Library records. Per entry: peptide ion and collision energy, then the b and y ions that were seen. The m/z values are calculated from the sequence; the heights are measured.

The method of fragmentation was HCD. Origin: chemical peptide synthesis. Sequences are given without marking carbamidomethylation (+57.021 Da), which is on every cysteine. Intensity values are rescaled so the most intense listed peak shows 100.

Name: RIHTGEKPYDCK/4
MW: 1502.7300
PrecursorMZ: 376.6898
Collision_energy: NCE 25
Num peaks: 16
147.1128 13 y(1)+
204.1293 45 b(3)++
254.6532 10 b(4)++
270.1924 26 b(2)+
307.1435 100 y(2)+
341.6469 35 y(5)++
347.6852 11 b(6)++
399.8719 37 b(10)+++
407.2514 45 b(3)+
411.7327 12 b(7)++
422.1704 17 y(3)+
453.2154 44 b(11)+++
498.7264 39 y(8)++
549.2502 59 y(9)++
585.2337 23 y(4)+
682.2865 50 y(5)+

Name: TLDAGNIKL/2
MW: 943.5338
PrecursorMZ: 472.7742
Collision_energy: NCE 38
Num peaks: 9
132.1019 25 y(1)+
215.1390 44 b(2)+
260.1969 100 y(2)+
330.1660 12 b(3)+
373.2809 15 y(3)+
487.3239 6 y(4)+
544.3453 14 y(5)+
615.3824 26 y(6)+
730.4094 62 y(7)+

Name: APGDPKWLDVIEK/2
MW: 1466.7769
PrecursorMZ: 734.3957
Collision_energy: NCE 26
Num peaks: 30
147.1128 32 y(1)+
169.0972 9 b(2)+
226.1186 3 b(3)+
276.1554 47 y(2)+
341.1456 100 b(4)+
389.2395 17 y(3)+
438.1983 2 b(5)+
488.3079 27 y(4)+
490.7455 3 b(9)++
540.2797 13 b(10)++
564.3266 68 y(9)++
566.2933 7 b(6)+
596.8217 4 b(11)++
603.3348 5 y(5)+
621.8401 6 y(10)++
650.3508 16 y(11)++
661.3430 7 b(12)++
698.8772 57 y(12)++
716.4189 10 y(6)+
752.3726 3 b(7)+
865.4567 5 b(8)+
902.4982 15 y(7)+
980.4836 17 b(9)+
1030.5931 2 y(8)+
1079.5520 16 b(10)+
1127.6459 79 y(9)+
1192.6361 19 b(11)+
1242.6729 2 y(10)+
1299.6943 8 y(11)+
1321.6787 14 b(12)+

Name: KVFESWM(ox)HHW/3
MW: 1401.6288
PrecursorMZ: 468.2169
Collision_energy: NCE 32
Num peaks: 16
205.0972 100 y(1)+
228.1707 24 b(2)+
240.1111 9 y(3)++
342.1561 92 y(2)+
406.6685 8 y(5)++
450.1845 20 y(6)++
479.2150 55 y(3)+
504.2816 14 b(4)+
514.7058 12 y(7)++
588.2400 47 y(8)++
591.3137 13 b(5)+
626.2504 51 y(4)+
637.7742 12 y(9)++
812.3297 17 y(5)+
899.3617 45 y(6)+
1028.4043 23 y(7)+

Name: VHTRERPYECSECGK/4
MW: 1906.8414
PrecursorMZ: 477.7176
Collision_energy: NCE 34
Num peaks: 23
147.1128 18 y(1)+
204.1343 18 y(2)+
237.1346 15 b(2)+
290.6234 1 y(5)++
338.1823 2 b(3)+
347.1859 1 b(8)+++
364.1649 33 y(3)+
370.6387 1 y(6)++
390.2001 7 b(9)+++
443.5437 2 b(10)+++
493.2075 11 y(4)+
520.2752 5 b(8)++
524.2294 2 y(12)+++
557.9120 34 y(13)+++
580.2396 17 y(5)+
584.7965 33 b(9)++
603.5983 100 y(14)+++
664.8118 14 b(10)++
708.3279 9 b(11)++
740.2702 7 y(6)+
772.8492 13 b(12)++
785.8405 1 y(12)++
869.3128 1 y(7)+

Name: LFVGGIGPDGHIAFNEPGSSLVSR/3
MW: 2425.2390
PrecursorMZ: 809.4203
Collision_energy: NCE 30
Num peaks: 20
175.1190 26 y(1)+
261.1598 100 b(2)+
360.2282 8 b(3)+
401.7245 19 y(8)++
417.2496 8 b(4)+
474.2711 7 b(5)+
561.3355 7 y(5)+
632.3200 11 y(12)++
705.3890 10 y(7)+
785.9023 11 y(15)++
802.4418 95 y(8)+
891.9421 20 y(17)++
920.4528 64 y(18)++
1005.5056 24 y(20)++
1034.0164 76 y(21)++
1045.5272 20 y(10)+
1050.5367 17 b(11)+
1083.5505 62 y(22)++
1192.5957 21 y(11)+
1263.6328 33 y(12)+

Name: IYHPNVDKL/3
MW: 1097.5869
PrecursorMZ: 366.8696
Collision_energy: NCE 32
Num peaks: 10
132.1019 20 y(1)+
260.1969 40 y(2)+
343.1976 15 y(6)++
375.2238 27 y(3)+
411.7271 8 y(7)++
414.2136 25 b(3)+
474.2922 22 y(4)+
588.3351 19 y(5)+
625.3093 6 b(5)+
685.3879 100 y(6)+

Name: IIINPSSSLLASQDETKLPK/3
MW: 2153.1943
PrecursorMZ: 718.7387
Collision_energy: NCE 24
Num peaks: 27
147.1128 1 y(1)+
227.1754 50 b(2)+
244.1656 10 y(2)+
340.2595 8 b(3)+
357.2496 2 y(3)+
454.3024 7 b(4)+
485.3446 1 y(4)+
523.2798 1 y(9)++
558.7984 1 y(10)++
586.3923 1 y(5)+
615.3405 1 y(11)++
758.9145 3 y(14)++
802.4305 4 y(15)++
812.4512 1 b(8)+
830.4618 1 y(7)+
850.9569 81 y(16)++
899.4833 2 b(17)++
907.9783 52 y(17)++
925.5353 1 b(9)+
958.5204 1 y(8)+
964.5204 100 y(18)++
1021.0624 7 y(19)++
1045.5524 3 y(9)+
1116.5895 3 y(10)+
1229.6736 2 y(11)+
1429.7897 1 y(13)+
1700.9065 1 y(16)+

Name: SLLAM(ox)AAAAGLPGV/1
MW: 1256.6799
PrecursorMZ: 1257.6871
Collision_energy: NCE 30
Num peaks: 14
201.1234 9 b(2)+
272.1605 78 y(3)+
314.2074 23 b(3)+
385.2445 29 y(4)+
532.2800 31 b(5)+
584.3402 18 y(7)+
603.3171 56 b(6)+
655.3774 14 y(8)+
674.3542 92 b(7)+
726.4145 22 y(9)+
745.3913 82 b(8)+
816.4284 45 b(9)+
873.4499 100 y(10)+
986.5339 29 b(11)+

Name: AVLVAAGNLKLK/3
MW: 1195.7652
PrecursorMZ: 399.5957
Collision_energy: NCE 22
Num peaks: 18
147.1128 3 y(1)+
171.1128 46 b(2)+
260.1969 3 y(2)+
284.1969 20 b(3)+
336.7238 4 y(6)++
372.2423 14 y(7)++
383.2653 2 b(4)+
388.2918 2 y(3)+
407.7609 68 y(8)++
457.2951 52 y(9)++
501.3759 1 y(4)+
513.8372 100 y(10)++
563.3713 4 y(11)++
615.4188 2 y(5)+
672.4403 16 y(6)+
743.4774 22 y(7)+
814.5145 57 y(8)+
913.5829 3 y(9)+

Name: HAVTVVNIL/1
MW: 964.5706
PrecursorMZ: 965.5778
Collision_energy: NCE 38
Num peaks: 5
209.1033 100 b(2)+
308.1717 33 b(3)+
409.2194 25 b(4)+
508.2878 16 b(5)+
607.3562 8 b(6)+

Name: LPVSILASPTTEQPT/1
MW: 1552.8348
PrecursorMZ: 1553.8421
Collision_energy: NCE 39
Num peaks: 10
120.0655 8 y(1)+
211.1441 46 b(2)+
217.1183 28 y(2)+
310.2125 24 b(3)+
345.1768 3 y(3)+
397.2445 100 b(4)+
510.3286 53 b(5)+
623.4127 10 b(6)+
694.4498 4 b(7)+
781.4818 2 b(8)+

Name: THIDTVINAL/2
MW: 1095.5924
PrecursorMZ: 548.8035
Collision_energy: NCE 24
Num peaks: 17
132.1019 22 y(1)+
203.1390 42 y(2)+
239.1139 5 b(2)+
317.1819 24 y(3)+
334.1741 4 b(6)++
352.1979 4 b(3)+
390.7162 30 b(7)++
430.2660 7 y(4)+
447.7376 60 b(8)++
467.2249 4 b(4)+
483.2562 58 b(9)++
529.3344 1 y(5)+
568.2725 9 b(5)+
667.3409 100 b(6)+
780.4250 79 b(7)+
894.4680 70 b(8)+
965.5051 30 b(9)+

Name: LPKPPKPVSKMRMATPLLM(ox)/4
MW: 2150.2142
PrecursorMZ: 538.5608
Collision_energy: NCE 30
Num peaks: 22
166.0532 100 y(1)+
211.1441 9 b(2)+
279.1373 29 y(2)+
331.2234 1 b(6)++
339.2391 8 b(3)+
379.7498 1 b(7)++
392.2214 1 y(3)+
429.2840 2 b(8)++
436.2918 1 b(4)+
489.2741 3 y(4)+
521.3071 1 b(14)+++
554.9897 12 b(15)+++
587.3406 31 b(16)+++
605.0014 1 y(16)+++
625.0353 24 b(17)+++
661.4396 3 b(6)+
662.7300 7 b(18)+++
745.8983 1 y(13)++
831.9810 13 b(15)++
880.5073 3 b(16)++
906.9985 1 y(16)++
937.0494 35 b(17)++